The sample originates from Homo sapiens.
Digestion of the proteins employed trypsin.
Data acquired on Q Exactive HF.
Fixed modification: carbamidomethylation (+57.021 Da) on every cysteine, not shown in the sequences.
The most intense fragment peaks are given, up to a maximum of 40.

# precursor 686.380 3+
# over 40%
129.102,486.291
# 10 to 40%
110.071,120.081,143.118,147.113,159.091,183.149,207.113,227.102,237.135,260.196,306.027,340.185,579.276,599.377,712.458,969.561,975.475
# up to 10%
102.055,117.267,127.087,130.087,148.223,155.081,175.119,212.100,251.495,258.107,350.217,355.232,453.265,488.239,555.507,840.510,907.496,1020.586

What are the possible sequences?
{"SFKDTPLEGLEQLLPELK": 0.99}

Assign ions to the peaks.
imm. E = 102.055; imm. F = 120.081; y(1)-H2O = 129.102; y(1)-NH3 = 130.087; y(1) = 147.113; a(2) = 207.113; PE internal = 227.102; EQ internal = 258.107; y(2) = 260.196; PLE internal = 340.185; QLL internal = 355.232; y(4) = 486.291; b(9)(2+) = 488.239; b(5) = 579.276; y(5) = 599.377; y(6) = 712.458; y(7) = 840.510; y(8) = 969.561; b(9) = 975.475